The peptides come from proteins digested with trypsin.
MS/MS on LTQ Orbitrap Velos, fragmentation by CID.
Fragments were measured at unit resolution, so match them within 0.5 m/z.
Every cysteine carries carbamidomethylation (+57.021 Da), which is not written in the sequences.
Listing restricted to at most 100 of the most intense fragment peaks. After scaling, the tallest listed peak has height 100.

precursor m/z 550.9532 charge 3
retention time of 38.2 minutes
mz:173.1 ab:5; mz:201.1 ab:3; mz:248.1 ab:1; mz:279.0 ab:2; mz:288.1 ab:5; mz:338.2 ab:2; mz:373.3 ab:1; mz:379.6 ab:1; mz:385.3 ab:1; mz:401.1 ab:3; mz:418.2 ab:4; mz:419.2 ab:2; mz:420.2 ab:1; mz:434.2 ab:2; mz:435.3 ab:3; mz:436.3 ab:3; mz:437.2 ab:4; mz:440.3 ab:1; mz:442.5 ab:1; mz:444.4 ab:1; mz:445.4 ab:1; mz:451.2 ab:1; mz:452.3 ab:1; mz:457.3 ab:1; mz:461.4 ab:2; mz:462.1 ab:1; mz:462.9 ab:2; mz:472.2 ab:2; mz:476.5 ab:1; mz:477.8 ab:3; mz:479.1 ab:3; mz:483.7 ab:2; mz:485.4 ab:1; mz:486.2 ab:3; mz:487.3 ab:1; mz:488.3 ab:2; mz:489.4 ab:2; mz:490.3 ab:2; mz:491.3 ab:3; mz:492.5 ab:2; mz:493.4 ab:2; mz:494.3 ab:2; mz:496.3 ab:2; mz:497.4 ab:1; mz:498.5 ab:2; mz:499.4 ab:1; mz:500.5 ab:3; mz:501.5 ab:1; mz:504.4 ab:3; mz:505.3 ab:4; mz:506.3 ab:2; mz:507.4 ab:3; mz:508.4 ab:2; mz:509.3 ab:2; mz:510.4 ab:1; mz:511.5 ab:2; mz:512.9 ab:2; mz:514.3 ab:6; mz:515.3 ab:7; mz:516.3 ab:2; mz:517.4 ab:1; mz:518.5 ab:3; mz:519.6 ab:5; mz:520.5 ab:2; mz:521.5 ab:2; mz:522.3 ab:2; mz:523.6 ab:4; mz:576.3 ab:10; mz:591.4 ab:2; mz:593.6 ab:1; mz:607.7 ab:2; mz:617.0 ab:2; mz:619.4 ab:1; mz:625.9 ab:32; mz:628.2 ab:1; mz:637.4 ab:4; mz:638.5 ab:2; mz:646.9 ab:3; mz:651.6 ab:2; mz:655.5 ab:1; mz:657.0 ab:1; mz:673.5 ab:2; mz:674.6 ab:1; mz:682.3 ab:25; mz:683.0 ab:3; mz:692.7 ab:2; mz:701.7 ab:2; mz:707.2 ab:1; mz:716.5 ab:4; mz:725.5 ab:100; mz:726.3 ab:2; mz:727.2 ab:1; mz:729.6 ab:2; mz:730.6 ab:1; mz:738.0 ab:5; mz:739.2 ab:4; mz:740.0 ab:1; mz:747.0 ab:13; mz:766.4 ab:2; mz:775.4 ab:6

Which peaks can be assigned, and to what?
b3 at 288.1; y2 at 338.2; b4 at 401.1; y3 at 437.2; y9++ at 576.3; y10++ at 625.9; y5 at 637.4; y5 M+1 at 638.5; y11++ at 682.3; y12++ at 747.0; y13++ at 775.4

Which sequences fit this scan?
TGEIVNRDESLVYR
Confidence: 0.99

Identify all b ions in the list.
b3 and b4.

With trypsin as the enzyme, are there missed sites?
Missed cleavages: 1; C-terminal to R7.